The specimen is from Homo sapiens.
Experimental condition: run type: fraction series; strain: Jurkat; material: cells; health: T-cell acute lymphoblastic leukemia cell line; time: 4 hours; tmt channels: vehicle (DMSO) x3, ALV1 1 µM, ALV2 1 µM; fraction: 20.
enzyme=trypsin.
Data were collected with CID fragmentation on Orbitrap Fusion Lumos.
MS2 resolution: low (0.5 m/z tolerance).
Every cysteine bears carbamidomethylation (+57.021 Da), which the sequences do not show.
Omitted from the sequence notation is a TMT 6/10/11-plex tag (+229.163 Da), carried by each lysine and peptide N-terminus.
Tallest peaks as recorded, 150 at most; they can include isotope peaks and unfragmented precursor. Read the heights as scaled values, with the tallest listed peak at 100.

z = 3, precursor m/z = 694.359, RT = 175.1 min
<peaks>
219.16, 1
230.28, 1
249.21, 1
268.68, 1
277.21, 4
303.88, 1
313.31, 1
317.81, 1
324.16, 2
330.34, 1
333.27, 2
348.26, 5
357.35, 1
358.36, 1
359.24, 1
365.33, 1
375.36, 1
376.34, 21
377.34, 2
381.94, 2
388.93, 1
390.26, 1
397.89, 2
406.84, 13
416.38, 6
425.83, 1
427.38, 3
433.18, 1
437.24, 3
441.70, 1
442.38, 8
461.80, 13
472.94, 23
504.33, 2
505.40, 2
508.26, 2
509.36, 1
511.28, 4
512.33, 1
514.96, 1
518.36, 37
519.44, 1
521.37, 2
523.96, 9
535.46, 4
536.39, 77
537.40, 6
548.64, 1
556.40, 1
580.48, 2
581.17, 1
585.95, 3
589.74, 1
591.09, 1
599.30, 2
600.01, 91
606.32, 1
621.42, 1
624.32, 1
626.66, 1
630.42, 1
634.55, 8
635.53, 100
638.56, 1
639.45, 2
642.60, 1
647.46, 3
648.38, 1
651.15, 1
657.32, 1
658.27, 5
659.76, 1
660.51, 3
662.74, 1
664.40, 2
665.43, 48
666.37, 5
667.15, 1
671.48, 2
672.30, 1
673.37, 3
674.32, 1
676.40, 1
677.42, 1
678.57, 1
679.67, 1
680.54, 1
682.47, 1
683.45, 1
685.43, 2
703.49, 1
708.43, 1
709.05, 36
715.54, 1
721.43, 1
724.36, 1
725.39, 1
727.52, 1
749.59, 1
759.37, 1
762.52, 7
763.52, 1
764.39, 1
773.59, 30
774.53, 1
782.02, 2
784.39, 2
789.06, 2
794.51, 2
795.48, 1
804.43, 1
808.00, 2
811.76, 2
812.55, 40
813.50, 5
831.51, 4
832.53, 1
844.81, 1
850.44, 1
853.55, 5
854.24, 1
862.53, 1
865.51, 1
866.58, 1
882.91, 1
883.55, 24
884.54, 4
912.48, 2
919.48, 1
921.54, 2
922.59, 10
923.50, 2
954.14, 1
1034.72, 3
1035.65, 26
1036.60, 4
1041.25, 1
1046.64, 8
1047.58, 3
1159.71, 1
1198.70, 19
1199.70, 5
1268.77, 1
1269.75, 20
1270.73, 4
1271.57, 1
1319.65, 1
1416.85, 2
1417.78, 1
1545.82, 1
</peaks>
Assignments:
| m/z | ion |
|---|---|
| 376.34 | y1 +K |
| 536.39 | y2 +C |
| 665.43 | y3 +E |
| 333.27 | y3++ |
| 812.55 | y4 +F |
| 406.84 | y4++ |
| 883.55 | y5 +A |
| 442.38 | y5++ |
| 1046.64 | y6 +Y |
| 523.96 | y6++ |
| 660.51 | y8++ +CL |
| 634.55 | b3 +QYI |
| 762.52 | b4 +Q |
| 922.59 | b5 +C |
| 461.80 | b5++ |
| 1035.65 | b6 +L |
| 1198.70 | b7 +Y |
| 600.01 | b7++ |
| 1269.75 | b8 +A |
| 635.53 | b8++ |
| 1416.85 | b9 +F |
| 709.05 | b9++ |
| 773.59 | b10++ +E |
| 647.46 | y3-H2O |
| 794.51 | y4-H2O |
| 504.33 | b2-NH3 |
| 518.36 | b6++ or y2-H2O |
| 377.34 | y1 isotope |
| 537.40 | y2 isotope |
| 648.38 | y3-H2O isotope |
| 666.37 | y3 isotope |
| 763.52 | b4 isotope |
| 795.48 | y4-H2O isotope |
| 813.50 | y4 isotope |
| 884.54 | y5 isotope |
| 923.50 | b5 isotope |
| 1036.60 | b6 isotope |
| 1047.58 | y6 isotope |
| 1199.70 | b7 isotope |
| 1270.73 | b8 isotope |
| 1417.78 | b9 isotope |
Interpretation: QYIQCLYAFECK
Confidence in the match: 0.99
Modifications: only the fixed ones
Molecular formula: C89[13C]8H147N19[15N]2O25S2
Bonds covered: 9 of 11
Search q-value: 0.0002
Source protein: AT-rich interactive domain-containing protein 1A (ARID1A, O14497)